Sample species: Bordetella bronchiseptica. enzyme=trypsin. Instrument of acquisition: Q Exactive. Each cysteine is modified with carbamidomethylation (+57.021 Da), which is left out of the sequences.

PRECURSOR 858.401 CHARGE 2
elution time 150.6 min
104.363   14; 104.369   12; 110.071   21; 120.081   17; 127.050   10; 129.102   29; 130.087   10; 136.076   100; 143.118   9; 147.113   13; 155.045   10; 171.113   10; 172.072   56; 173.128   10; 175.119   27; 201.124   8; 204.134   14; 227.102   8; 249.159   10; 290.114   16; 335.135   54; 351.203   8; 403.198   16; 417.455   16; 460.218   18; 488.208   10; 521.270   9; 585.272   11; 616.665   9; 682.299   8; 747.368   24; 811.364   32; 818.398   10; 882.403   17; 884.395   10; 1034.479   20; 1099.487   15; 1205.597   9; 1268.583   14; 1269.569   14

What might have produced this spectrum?
GNYIGISEAPESM(ox)FGK [0.99]

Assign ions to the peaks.
| m/z | ion |
|---|---|
| 136.08 | imm Y |
| 172.07 | b2 |
| 335.14 | b3 |
| 811.36 | y7 |
| 129.10 | y1-H2O |
| 747.37 | y7-CH4SO |
| 1034.48 | y10-CH4SO |
| 120.08 | imm F |
| 882.40 | y8 |
| 204.13 | y2 |
| 1268.58 | y12 |
| 147.11 | y1 |
| 585.27 | y5 |
| 155.05 | b2-NH3 |
| 171.11 | internal IG |
| 173.13 | internal IS-CO |
| 130.09 | y1-NH3 |
| 521.27 | y5-CH4SO |
| 143.12 | internal IG-CO |
| 227.10 | internal PE |
| 201.12 | internal IS |
| 351.20 | y3 |

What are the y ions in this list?
y1, y2, y3, y5, y7, y8 and y12.